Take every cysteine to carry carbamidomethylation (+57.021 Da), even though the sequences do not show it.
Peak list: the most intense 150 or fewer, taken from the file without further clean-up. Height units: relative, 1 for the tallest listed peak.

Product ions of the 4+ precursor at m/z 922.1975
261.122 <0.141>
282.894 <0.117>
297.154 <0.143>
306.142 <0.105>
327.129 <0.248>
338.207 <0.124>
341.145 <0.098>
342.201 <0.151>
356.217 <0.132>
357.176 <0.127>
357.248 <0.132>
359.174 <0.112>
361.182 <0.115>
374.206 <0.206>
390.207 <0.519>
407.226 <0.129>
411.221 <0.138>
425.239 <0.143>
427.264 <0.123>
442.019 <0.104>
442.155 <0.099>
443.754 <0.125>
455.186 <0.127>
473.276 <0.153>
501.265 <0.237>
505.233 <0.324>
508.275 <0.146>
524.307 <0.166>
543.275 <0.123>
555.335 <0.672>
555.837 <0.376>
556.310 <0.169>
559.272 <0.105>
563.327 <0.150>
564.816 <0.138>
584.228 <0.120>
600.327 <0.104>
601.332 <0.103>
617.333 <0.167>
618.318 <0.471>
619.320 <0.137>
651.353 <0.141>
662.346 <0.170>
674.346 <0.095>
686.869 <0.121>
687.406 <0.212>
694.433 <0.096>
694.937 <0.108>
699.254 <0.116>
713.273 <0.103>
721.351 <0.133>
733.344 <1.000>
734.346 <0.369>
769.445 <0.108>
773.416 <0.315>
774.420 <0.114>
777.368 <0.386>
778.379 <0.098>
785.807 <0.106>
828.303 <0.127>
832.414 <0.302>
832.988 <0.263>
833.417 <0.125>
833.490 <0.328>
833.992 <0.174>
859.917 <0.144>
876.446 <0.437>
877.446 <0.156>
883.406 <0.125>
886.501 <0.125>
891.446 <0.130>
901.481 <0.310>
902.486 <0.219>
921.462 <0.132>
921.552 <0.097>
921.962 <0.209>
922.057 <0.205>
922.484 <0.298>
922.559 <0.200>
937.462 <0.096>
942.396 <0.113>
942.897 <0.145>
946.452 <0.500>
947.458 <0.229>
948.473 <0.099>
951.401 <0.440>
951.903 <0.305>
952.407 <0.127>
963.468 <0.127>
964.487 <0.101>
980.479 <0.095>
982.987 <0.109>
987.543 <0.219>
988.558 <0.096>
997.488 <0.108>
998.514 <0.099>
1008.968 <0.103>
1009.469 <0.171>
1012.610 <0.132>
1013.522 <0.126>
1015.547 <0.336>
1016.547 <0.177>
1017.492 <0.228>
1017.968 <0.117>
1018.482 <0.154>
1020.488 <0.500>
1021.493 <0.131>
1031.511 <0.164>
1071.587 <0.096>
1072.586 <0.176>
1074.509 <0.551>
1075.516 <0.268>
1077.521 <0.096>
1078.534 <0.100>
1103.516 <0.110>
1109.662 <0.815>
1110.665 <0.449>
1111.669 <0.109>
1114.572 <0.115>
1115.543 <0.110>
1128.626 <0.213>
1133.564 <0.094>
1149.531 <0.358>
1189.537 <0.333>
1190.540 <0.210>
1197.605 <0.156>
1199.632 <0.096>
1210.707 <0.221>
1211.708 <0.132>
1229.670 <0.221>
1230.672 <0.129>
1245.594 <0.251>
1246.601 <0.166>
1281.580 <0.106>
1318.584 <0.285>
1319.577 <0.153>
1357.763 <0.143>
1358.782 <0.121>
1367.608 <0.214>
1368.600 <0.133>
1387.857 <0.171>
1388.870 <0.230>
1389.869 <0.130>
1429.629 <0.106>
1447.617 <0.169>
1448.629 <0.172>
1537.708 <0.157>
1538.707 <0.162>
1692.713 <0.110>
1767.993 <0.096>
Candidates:
  TLPYLVSNVIELLDVDPNDQEEDGANVDLDSQR	90%
PTMs: none
Molecular formula: C157H249N41O61
Mass error: -0.9 ppm
Cleavages seen: 15 of 32
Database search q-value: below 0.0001
Protein: Proteasome 26S subunit, ATPase 3 (PSMC3, A0A671U207)
Residues: 77-109
Measured neutral mass: 3684.761 Da
Order not fixed by the main ion series: T1-V6, S7-V9, I10-E11, L12-D16, P17-Q20, S31-R33
Identified fragments: 327.129: DPN internal | 338.207: IEL-H2O internal | 342.201: VIE internal | 356.217: IEL internal | 374.206: LPY internal | 390.207: y(3) | 442.155: DPND internal | 455.186: PNDQ internal | 473.276: PYLV internal | 505.233: y(4) | 584.228: PNDQE internal | 618.318: y(5) | 619.320: y(5) 13C | 674.346: PYLVSN internal | 687.406: b(6) | 713.273: PNDQEE internal | 733.344: y(6) | 734.346: y(6) 13C | 832.414: y(7) | 833.417: y(7) 13C | 942.396: y(17)-H2O^2+ | 942.897: y(17)-NH3^2+ | 946.452: y(8) | 947.458: y(8) 13C | 951.401: y(17)^2+ | 951.903: y(17)^2+ 13C | 952.407: y(17)^2+ 13C2 | 987.543: b(9) | 1017.492: y(9) | 1074.509: y(10) | 1075.516: y(10) 13C | 1189.537: y(11) | 1190.540: y(11) 13C | 1229.670: b(11) | 1230.672: b(11) 13C | 1318.584: y(12) | 1319.577: y(12) 13C | 1447.617: y(13) | 1448.629: y(13) 13C

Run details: Sample source (organism): Sparus aurata. Sample details: material: skin mucus; treatment: hypoxia. The protease here was trypsin. Instrument | Q Exactive.